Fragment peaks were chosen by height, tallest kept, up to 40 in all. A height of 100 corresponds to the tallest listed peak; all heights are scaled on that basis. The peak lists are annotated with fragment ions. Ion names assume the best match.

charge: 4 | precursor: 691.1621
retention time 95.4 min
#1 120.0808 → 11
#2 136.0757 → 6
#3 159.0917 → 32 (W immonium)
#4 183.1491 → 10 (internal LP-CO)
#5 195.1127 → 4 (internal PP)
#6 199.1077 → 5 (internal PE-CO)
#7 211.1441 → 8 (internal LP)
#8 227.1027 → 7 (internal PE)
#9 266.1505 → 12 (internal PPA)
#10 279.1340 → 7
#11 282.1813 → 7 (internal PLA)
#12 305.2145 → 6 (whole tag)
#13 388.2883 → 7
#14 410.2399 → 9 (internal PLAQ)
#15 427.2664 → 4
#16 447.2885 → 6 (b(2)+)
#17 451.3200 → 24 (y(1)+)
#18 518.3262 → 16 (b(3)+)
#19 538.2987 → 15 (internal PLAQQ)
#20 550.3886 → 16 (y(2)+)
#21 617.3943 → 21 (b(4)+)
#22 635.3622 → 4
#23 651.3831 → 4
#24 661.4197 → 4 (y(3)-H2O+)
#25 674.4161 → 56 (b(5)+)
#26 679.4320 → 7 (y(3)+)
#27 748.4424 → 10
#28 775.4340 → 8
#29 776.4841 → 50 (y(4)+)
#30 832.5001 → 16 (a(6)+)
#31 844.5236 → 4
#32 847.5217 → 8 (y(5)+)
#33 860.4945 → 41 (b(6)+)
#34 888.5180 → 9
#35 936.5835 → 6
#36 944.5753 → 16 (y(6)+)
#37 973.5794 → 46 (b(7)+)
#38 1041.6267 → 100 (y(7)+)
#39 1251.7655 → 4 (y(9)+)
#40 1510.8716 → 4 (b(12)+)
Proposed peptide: [TMTpro]-AAAVGWLPLAQQPLPPAPEVK[TMTpro]
Confidence in the match: 0.99
Modifications: a TMTpro tag on the N-terminus and a TMTpro tag on K21; Chemical formula: C118[13C]14H211N27[15N]4O32; Calculated monoisotopic mass: 2760.6188 Da; Error: +0.2 ppm; Backbone bonds with an ion: 14 of 20; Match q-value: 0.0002; Source protein: A-type voltage-gated potassium channel KCND1 (Kcnd1, D3ZYK3); Position in protein: 14-34; Species: Rattus norvegicus; Neutral mass: 2760.619 Da; Order taken from the database: A1-A2, P8-Q12, P13-L14

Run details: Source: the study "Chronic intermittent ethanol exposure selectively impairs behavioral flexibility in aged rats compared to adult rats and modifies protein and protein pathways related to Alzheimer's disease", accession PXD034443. Material from Rattus norvegicus was analysed. Sample conditions: material: hippocampus; time: young adult (8 weeks old at start); tmt mix: ethanol gavage and water gavage rats; fraction: 16. The peptides result from digestion with trypsin. The data come from Q Exactive HF.